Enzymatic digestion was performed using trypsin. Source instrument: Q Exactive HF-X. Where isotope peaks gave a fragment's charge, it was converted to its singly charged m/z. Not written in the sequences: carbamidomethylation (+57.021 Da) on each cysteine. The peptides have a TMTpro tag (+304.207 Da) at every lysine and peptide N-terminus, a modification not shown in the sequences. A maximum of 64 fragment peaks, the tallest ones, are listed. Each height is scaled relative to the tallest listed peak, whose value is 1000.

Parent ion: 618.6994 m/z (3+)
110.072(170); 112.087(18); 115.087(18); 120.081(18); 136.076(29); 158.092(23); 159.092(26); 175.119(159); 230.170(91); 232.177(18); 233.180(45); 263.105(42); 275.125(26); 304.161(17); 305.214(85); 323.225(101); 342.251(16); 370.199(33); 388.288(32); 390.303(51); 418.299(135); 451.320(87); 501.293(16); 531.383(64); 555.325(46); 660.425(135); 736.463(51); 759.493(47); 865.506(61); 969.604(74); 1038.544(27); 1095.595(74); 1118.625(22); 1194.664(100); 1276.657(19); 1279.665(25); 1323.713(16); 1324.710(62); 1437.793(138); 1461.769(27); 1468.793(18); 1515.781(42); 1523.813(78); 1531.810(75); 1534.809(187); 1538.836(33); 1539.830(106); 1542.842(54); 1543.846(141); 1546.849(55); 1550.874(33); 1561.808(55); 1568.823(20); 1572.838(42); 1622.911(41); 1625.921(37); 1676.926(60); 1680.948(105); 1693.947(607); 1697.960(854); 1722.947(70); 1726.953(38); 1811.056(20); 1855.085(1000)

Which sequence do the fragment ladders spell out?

Charge 3+ and m/z 618.6994 put the neutral mass of the precursor at 1853.076 Da.

The y-ion series, read from the C-terminus, with a start of 19.018 (water plus a proton):
y1 175.119: +156.101 = R
y2 304.161: +129.042 = E
y3 736.463: +432.302 = K(+304.21)
y4 865.506: +129.043 = E
y6 1095.595: +230.089 = a mass that would fit E + T, or M + V
y7 1194.664: +99.069 = V
y8 1323.713: +129.049 = E
How far from the last y ion to MH+? 530.37 = a gap consistent with L/I + L/I, after taking off the terminal +304.21

b series, read from the N-terminus, beginning at a proton (1.007):
b1 418.299: +417.292 = L/I with the terminal +304.21
b2 531.383: +113.084 = L/I
b3 660.425: +129.042 = E
b4 759.493: +99.068 = V
b? 1118.625: +359.132 = a gap, left open
Subtract the last b ion from the whole peptide (MH+, less water): 717.45 = a gap, left open

Reading, N- to C-terminus: LLEV<gap 230.089>EKER (unresolved stretches are given as masses). I and L are not distinguished.

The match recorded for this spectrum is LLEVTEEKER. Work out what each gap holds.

230.089 = TE (calculated 230.090)
Whole peptide: calculated 1853.076 Da, measured 1853.076.

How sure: 99%
Peaks accounted for:
175.12  y1
304.16  y2
736.46  y3
865.51  y4
1095.60  y6
1194.66  y7
1323.71  y8
418.30  b1
531.38  b2
660.43  b3
759.49  b4
1118.63  b7
158.09  y1-17
390.30  a1
112.09  imm R-17
305.21  cleaved tag